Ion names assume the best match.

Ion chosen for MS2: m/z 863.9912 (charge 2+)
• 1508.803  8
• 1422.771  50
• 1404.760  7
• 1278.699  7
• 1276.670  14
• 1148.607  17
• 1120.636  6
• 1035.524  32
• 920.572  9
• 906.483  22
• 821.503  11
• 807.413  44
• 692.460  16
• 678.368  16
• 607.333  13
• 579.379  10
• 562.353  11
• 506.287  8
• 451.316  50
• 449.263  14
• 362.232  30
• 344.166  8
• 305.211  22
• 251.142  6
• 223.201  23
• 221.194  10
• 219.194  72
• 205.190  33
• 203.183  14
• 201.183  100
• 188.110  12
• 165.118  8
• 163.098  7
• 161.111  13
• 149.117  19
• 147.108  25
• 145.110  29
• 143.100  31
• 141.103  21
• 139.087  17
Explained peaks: 305.211 (whole tag), 362.232 (b1), 449.263 (b2), 451.316 (y1), 506.287 (b3), 562.353 (y2-NH3), 579.379 (y2), 607.333 (b4), 678.368 (b5), 692.460 (y3), 807.413 (b6), 821.503 (y4), 906.483 (b7), 920.572 (y5), 1035.524 (b8), 1120.636 (y7), 1148.607 (b9), 1276.670 (b10), 1278.699 (y9)
Proposed peptide: [iTRAQ8plex]-GSGTAEVELQK[iTRAQ8plex] 0.99
Elemental formula: C60[13C]14H127N19[15N]2O25 | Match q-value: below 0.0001 | Measured neutral mass: 1725.968 Da

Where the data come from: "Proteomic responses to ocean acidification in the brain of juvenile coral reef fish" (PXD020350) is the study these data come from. The sample was obtained from Acanthochromis polyacanthus. Sample details: material: whole brain; time: juvenile, 5 weeks old; extract: protein, tryptic peptides, SCX fractionated; mixed channels: control and elevated CO2 (short-term, long-term, inter-generational) for sensitive and tolerant parental phenotypes. Protein digestion was performed with trypsin. MS/MS acquired on Q Exactive HF.